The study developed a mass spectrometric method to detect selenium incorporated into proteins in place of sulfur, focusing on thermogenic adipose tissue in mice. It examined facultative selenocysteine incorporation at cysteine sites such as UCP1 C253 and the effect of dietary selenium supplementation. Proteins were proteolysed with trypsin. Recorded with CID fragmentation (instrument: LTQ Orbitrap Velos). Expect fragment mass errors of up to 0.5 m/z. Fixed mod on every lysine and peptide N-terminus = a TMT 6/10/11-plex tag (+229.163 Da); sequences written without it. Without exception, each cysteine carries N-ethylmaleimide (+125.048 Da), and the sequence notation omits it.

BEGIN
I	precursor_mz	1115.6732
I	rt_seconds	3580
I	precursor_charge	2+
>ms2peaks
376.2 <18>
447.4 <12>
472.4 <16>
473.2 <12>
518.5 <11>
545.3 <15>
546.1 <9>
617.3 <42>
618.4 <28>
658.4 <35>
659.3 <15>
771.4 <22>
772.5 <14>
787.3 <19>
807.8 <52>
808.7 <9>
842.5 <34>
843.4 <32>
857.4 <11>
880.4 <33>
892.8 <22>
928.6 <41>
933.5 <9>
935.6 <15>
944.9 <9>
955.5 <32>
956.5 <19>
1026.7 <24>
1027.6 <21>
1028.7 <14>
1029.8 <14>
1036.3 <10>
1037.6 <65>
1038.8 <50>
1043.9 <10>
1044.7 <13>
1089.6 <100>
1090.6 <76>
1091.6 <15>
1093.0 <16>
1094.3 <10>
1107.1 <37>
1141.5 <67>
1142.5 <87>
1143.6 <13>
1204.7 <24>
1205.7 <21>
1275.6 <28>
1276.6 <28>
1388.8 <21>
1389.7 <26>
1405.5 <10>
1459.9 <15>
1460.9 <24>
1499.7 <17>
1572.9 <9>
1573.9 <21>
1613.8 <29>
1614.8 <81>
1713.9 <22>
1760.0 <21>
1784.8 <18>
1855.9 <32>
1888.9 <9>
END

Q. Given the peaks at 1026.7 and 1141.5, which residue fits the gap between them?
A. The residue matching the gap of 114.8 is aspartate (D), residue mass 115.0.

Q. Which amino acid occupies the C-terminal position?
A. It is lysine (K).

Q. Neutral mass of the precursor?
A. M = (m/z − 1.00728) × 2 = 2229.332 Da.

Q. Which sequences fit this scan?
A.
* LEGELALADKDVAAK [99%]

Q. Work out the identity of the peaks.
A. y(1) (376.2), y(2) (447.4), y(3) (518.5), y(4) (617.3), y(6) (1089.6), y(7) (1204.7), y(8) (1275.6), y(9) (1388.8), y(10) (1459.9), y(11) (1572.9), y(11)++ (787.3), y(13)++ (880.4), b(2) (472.4), b(4) (658.4), b(5) (771.4), b(6) (842.5), b(7) (955.5), b(8) (1026.7), b(9) (1141.5), b(11) (1613.8), y(14)-H2O++ (935.6), b(4) M+1 (659.3), b(7) M+1 (956.5), y(6) M+1 (1090.6), y(7) M+1 (1205.7)

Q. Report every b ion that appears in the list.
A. b2, b4, b5, b6, b7, b8, b9 and b11.

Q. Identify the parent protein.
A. AHNAK nucleoprotein 2 (Ahnak2, A0A7N9VR94), residues 649 to 663.

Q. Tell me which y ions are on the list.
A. y1, y2, y3, y4, y6, y7, y8, y9, y10, y11 and y13.